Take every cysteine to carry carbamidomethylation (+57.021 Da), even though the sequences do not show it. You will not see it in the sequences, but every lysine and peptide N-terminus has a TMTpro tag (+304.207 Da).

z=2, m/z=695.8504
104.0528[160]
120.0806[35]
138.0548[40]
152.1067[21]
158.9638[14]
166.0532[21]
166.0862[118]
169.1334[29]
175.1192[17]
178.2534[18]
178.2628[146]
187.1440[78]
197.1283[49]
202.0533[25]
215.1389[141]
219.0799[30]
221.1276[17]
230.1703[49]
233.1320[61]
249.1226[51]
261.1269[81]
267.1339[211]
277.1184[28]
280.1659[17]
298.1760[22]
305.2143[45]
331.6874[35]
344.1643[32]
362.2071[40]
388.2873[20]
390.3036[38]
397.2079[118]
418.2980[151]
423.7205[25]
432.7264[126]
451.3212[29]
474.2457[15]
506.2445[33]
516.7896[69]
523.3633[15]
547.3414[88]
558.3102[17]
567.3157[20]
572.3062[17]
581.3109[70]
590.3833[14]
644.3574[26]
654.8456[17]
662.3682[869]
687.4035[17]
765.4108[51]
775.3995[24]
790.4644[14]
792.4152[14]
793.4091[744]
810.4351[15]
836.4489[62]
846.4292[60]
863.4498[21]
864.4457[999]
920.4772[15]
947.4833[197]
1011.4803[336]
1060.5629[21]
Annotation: 104.0528 -> Imm-M; 120.0806 -> Imm-F; 166.0862 -> y1; 187.1440 -> LT-CO internal; 197.1283 -> LT-H2O internal; 215.1389 -> LT internal; 219.0799 -> AM[Oxidation] internal; 233.1320 -> M[Oxidation]L-CO internal; 249.1226 -> y2-H2O; 261.1269 -> M[Oxidation]L internal; 267.1339 -> y2; 305.2143 -> intact tag; 362.2071 -> y3-H2O; 390.3036 -> a1; 418.2980 -> b1; 547.3414 -> b2; 644.3574 -> b3-H2O; 662.3682 -> b3; 765.4108 -> a4; 775.3995 -> b4-H2O; 793.4091 -> b4; 836.4489 -> a5; 846.4292 -> b5-H2O; 864.4457 -> b5; 947.4833 -> b6-CH4SO; 1011.4803 -> b6; 1060.5629 -> b7-CH4SO
Candidate: IEDMAM[Oxidation]LTF
Confidence: 99%
Formula: C55[13C]7H100N10[15N]2O19S2
Calculated monoisotopic mass: 1389.6845 Da
Explained intensity: 79%
Cleavages seen: 8 of 8
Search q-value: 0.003
Neutral mass: 1389.686 Da
Specificity: one end was not made by the enzyme
Order not fixed by the main ion series: none

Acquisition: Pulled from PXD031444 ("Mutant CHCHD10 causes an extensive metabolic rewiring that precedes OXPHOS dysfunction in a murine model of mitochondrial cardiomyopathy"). The sample was sourced from Mus musculus. Sample conditions: material: heart. Protease used: trypsin. Fragmentation: HCD; instrument: Orbitrap Fusion Lumos.